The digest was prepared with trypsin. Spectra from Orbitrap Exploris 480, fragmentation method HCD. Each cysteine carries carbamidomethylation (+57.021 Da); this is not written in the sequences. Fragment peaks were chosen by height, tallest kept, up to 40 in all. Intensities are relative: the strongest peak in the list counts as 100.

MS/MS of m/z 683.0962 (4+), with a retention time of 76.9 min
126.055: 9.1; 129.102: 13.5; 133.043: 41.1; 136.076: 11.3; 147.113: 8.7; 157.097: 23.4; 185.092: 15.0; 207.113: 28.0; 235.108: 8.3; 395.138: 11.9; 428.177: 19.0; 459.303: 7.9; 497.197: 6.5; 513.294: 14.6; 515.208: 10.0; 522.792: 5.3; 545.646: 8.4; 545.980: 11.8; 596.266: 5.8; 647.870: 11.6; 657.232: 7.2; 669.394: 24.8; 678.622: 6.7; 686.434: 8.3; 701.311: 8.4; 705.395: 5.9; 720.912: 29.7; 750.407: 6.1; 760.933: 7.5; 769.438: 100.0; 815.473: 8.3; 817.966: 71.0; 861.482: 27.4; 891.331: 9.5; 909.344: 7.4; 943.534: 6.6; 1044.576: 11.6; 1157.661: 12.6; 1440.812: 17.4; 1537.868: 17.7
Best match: SFCPGGTDSVSPPPSVITQENLGRVK
Reliability: confident
Calculated monoisotopic mass: 2728.3490 Da; Precursor error: +2.4 ppm; Intensity explained: 83%; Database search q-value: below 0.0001; Residues the ladder does not order: S1-F2, P4-S9, P14-V16, N21-L22, G23-V25
Peak labels: [(129.102, "y1-18"), (133.043, "immonium C(cam)"), (147.113, "y1"), (157.097, "internal SP-28"), (185.092, "internal SP"), (207.113, "a2"), (235.108, "b2"), (395.138, "b3"), (428.177, "internal PGGTD"), (459.303, "y4"), (513.294, "y14^3"), (515.208, "internal PGGTDS"), (522.792, "y9^2"), (545.646, "y15^3"), (545.980, "y15^3 M+1"), (686.434, "y6"), (720.912, "y13^2"), (769.438, "y14^2"), (815.473, "y7"), (817.966, "y15^2"), (861.482, "y16^2"), (891.331, "b9-18"), (909.344, "b9"), (943.534, "y8"), (1044.576, "y9"), (1157.661, "y10"), (1440.812, "y13"), (1537.868, "y14")]